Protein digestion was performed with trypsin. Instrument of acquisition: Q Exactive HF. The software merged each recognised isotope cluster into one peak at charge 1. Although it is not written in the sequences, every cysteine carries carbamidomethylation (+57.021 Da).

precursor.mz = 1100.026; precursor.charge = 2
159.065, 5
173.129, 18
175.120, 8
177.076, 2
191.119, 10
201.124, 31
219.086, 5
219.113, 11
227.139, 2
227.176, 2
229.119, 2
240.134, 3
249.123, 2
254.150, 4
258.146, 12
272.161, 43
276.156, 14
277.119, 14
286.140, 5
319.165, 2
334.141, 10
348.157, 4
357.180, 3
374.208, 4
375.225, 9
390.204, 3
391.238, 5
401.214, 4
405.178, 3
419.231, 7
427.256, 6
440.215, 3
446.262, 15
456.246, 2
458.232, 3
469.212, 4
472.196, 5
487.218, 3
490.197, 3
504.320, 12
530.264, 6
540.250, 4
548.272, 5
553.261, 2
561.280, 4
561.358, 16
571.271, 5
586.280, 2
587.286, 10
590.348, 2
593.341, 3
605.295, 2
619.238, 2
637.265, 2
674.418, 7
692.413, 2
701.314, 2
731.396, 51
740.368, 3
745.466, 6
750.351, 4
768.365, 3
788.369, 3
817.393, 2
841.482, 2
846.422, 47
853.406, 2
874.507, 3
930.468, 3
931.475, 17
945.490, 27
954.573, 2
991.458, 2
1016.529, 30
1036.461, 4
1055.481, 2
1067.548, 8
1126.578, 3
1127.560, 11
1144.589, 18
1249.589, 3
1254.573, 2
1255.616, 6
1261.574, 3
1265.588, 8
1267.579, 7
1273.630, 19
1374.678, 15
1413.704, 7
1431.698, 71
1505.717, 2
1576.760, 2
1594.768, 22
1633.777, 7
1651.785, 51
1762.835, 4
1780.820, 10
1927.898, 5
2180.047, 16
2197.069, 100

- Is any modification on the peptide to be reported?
  Nope.

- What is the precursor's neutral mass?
  Evaluating 2 × (m/z − 1.00728) gives 2198.037 Da.

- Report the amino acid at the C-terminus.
  Lysine (K).

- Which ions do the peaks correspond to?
  173.129 [a2] | 191.119 [int(AF-CO)] | 201.124 [b2] | 219.113 [int(AF)] | 229.119 [int(LD)] | 249.123 [int(FE-CO)] | 254.150 [b3-H2O] | 258.146 [y2-H2O] | 272.161 [b3] | 276.156 [y2] | 277.119 [int(FE)] | 286.140 [int(AVD)] | 334.141 [int(FEG)] | 348.157 [int(AFE)] | 357.180 [int(GLDA)] | 375.225 [y3] | 391.238 [a4] | 405.178 [int(AFEG)] | 419.231 [b4] | 446.262 [y4] | 530.264 [b5-H2O] | 548.272 [b5] | 587.286 [b6-H2O] | 605.295 [b6] | 731.396 [y7] | 740.368 [a7] | 750.351 [b7-H2O] | 768.365 [b7] | 817.393 [y16-H2O^2+] | 846.422 [y8] | 945.490 [y9] | 991.458 [y19-NH3^2+] | 1016.529 [y10] | 1055.481 [b10] | 1126.578 [y11-H2O] | 1127.560 [y11-NH3] | 1144.589 [y11] | 1254.573 [b12] | 1255.616 [y12-H2O] | 1273.630 [y12] | 1374.678 [y13] | 1431.698 [y14] | 1576.760 [y15-H2O] | 1594.768 [y15] | 1633.777 [y16-H2O] | 1651.785 [y16] | 1780.820 [y17] | 1927.898 [y18]

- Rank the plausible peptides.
  #1 SLAFEGYGTEQAVDGLDAVEK (confidence 99%)

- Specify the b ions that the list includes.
  b2, b3, b4, b5, b6, b7, b10 and b12.